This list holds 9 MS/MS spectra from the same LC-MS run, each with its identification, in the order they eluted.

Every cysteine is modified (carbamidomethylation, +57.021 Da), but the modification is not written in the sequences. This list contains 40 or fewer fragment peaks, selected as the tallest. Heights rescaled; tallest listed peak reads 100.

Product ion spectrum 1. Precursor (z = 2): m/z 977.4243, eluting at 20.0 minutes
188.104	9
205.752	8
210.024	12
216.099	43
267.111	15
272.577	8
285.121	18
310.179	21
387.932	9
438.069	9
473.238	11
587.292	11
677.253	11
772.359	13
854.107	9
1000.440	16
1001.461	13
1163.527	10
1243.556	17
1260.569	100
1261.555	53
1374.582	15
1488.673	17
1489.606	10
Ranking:
#1 NTSYNNPYNNNANYYK, very high
Modifications: none | Precursor mass error: +2.6 ppm | Backbone bonds with an ion: 10 of 15
Ions assigned: 1260.569: y10, 216.099: b2, 310.179: y2, 285.121: b3-H2O, 1488.673: y12, 1243.556: y10-NH3, 1000.440: y8, 1374.582: y11, 772.359: y6, 587.292: y4, 473.238: y3, 677.253: b6-NH3, 1163.527: y9, 188.104: a2

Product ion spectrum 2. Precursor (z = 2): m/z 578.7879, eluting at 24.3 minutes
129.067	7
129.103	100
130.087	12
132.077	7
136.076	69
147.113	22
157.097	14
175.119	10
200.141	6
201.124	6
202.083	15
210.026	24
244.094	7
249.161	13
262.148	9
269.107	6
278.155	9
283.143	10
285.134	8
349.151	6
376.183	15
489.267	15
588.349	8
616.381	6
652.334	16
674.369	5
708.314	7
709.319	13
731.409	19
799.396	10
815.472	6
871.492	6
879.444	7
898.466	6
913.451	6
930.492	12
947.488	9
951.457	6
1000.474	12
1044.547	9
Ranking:
#1 GVSNFYINDK, very high
Modifications: none | Precursor mass error: +4.5 ppm | Backbone bonds with an ion: 7 of 9
Ions assigned: 129.103: a2, 136.076: immonium Y, 147.113: y1, 652.334: y5, 202.083: internal SN, 376.183: y3, 489.267: y4, 157.097: b2, 130.087: y1-NH3, 1000.474: y8, 799.396: y6, 349.151: internal SNF, 913.451: y7

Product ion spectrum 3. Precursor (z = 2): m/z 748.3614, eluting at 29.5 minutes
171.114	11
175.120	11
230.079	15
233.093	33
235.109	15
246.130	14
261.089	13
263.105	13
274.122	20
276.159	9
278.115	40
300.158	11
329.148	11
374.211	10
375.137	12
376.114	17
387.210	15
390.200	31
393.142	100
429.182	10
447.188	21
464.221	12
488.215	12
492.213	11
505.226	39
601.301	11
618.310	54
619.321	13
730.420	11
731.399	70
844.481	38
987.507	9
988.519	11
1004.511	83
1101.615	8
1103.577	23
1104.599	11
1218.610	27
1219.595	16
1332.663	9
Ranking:
#1 YNDVCIILDNEK, very high
Modifications: only the fixed ones | Precursor mass error: +3.9 ppm | Backbone bonds with an ion: 10 of 11
Ions assigned: 393.142: b3, 1004.511: y8, 731.399: y6, 618.310: y5, 278.115: b2, 505.226: y4, 844.481: y7, 390.200: y3, 1218.610: y10, 1103.577: y9, 274.122: internal CI, 376.114: b3-NH3, 230.079: internal ND, 387.210: internal CII, 246.130: internal CI-CO, 261.089: b2-NH3, 375.137: b3-H2O, 329.148: internal NDV, 601.301: y10-NH3++, 492.213: b4, 276.159: y2, 1332.663: y11

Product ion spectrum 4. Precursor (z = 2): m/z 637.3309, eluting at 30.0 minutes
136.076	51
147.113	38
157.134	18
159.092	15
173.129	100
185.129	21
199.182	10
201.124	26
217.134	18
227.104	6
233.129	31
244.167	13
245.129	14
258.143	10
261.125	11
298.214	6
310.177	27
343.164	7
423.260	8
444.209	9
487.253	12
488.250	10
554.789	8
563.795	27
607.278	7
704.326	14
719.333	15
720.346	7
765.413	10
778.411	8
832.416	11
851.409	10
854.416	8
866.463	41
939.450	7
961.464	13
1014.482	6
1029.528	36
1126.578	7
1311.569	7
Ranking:
#1 FPYTDNIIYK, very high
Modifications: none | Precursor mass error: +6.4 ppm | Backbone bonds with an ion: 7 of 9
Ions assigned: 136.076: immonium Y, 866.463: y7, 147.113: y1, 1029.528: y8, 233.129: internal PY-CO, 563.795: y9++, 310.177: y2, 217.134: a2, 245.129: b2, 704.326: internal PYTDNI, 261.125: internal PY, 765.413: y6, 444.209: internal TDNI, 423.260: y3, 554.789: y9-H2O++, 1126.578: y9, 343.164: internal DNI

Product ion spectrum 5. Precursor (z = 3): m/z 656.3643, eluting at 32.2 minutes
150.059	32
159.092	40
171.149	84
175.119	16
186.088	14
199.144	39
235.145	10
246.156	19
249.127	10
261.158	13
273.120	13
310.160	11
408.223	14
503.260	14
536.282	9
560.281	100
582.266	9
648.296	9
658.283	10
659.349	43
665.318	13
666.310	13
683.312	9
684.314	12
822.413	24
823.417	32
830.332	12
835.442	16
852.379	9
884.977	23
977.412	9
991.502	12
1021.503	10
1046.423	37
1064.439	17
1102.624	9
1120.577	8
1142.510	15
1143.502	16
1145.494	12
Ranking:
#1 VVVSNINHIENVIQFNK, high
Modifications: none | Precursor mass error: +3.8 ppm | Backbone bonds with an ion: 6 of 16
Ions assigned: 171.149: a2, 199.144: b2, 884.977: y15++, 835.442: y14++, 408.223: y3, 261.158: y2, 991.502: y8, 536.282: y4
Another precursor seems to contribute: NAHSATTWSGQYVGGAEAR (3+), giving 175.119: y1, 186.088: b2, 246.156: y2, 503.260: y5, 560.281: y6, 582.266: b6, 659.349: y7, 683.312: b7, 822.413: y8

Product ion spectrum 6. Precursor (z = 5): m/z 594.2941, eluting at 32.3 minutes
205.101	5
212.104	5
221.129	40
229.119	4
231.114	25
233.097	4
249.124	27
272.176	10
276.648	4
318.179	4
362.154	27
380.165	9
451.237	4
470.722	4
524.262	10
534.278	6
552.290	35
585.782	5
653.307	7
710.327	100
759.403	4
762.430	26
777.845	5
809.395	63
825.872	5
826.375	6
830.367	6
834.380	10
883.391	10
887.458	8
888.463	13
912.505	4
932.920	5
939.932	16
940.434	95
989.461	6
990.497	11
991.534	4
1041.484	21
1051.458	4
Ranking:
#1 IDVSHYDIESLEHEPNVPMPIPHGNK, high
Modifications: none | Precursor mass error: +3.7 ppm | Backbone bonds with an ion: 8 of 25
Ions assigned: 552.290: y5, 762.430: y7, 939.932: b16++, 834.380: b14++, 830.367: b7, 989.461: b17++, 276.648: y5++, 318.179: y3, 229.119: b2
Another precursor seems to contribute: FTMVGEWYR (2+), giving 249.124: b2, 380.165: b3, 524.262: y3, 653.307: y4, 710.327: y5, 809.395: y6, 940.434: y7, 1041.484: y8

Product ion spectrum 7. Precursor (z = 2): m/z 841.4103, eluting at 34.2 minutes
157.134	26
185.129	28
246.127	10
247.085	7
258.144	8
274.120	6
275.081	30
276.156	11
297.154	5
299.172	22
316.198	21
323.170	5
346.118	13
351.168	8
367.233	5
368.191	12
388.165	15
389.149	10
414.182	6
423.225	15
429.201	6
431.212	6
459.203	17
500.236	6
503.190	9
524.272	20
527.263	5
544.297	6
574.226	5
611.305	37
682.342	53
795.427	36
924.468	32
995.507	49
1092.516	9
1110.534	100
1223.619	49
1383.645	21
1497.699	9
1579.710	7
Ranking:
#1 LANCLDAEIASTFEK, very high
Modifications: only the fixed ones | Precursor mass error: +1.9 ppm | Backbone bonds with an ion: 12 of 14
Ions assigned: 1110.534: y10, 682.342: y6, 1223.619: y11, 995.507: y9, 611.305: y5, 795.427: y7, 924.468: y8, 275.081: internal NC, 185.129: b2, 157.134: a2, 299.172: b3, 1383.645: y12, 524.272: y4, 459.203: b4, 423.225: y3, 388.165: internal NCL, 346.118: internal ANC, 276.156: y2, 246.127: internal CL-CO, 389.149: internal CLD, 503.190: internal NCLD, 1497.699: y13, 1092.516: y10-H2O, 258.144: y2-H2O, 247.085: internal NC-CO, 429.201: internal LDAE, 274.120: internal CL

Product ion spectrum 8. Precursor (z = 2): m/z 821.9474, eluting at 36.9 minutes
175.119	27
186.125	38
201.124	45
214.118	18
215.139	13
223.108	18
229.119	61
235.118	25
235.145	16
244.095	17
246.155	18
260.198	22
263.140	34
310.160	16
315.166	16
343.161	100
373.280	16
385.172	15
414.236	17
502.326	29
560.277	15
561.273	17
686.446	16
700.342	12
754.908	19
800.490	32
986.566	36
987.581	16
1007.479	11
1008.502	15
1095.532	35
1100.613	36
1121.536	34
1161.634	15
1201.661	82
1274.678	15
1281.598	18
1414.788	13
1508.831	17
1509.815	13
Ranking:
#1 VENVTNWNAIEILK, very high
Modifications: none | Precursor mass error: +4.6 ppm | Backbone bonds with an ion: 10 of 13
Ions assigned: 343.161: b3, 1201.661: y10, 229.119: b2, 201.124: a2, 186.125: internal NV-CO, 986.566: y8, 1100.613: y9, 800.490: y7, 502.326: y4, 260.198: y2, 214.118: internal NV, 244.095: internal EN, 686.446: y6, 315.166: a3, 373.280: y3

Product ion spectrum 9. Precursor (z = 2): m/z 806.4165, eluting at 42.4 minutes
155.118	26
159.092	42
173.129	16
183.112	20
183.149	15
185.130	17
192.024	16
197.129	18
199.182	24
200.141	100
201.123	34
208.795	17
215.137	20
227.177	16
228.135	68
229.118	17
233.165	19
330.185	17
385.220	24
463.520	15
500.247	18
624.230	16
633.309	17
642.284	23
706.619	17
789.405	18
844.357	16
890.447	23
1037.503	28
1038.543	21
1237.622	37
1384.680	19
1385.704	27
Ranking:
#1 NLFSLFNYIDHTK, very high
Modifications: none | Precursor mass error: +5.7 ppm | Backbone bonds with an ion: 6 of 12
Ions assigned: 200.141: a2, 228.135: b2, 1237.622: y10, 1037.503: y8, 385.220: y3, 890.447: y7, 1384.680: y11, 500.247: y4

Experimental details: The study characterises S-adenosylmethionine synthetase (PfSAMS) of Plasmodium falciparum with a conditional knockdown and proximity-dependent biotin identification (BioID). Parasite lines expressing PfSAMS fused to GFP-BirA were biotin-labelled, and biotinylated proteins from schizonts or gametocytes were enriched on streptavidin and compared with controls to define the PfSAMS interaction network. Sample conditions: organism: Plasmodium falciparum; strain: NF54; extract: streptavidin pull-down of biotinylated proteins; method: nanoLC-MS/MS Orbitrap Exploris 480 DDA positive mode. The digesting enzyme was trypsin. Fragmented using HCD.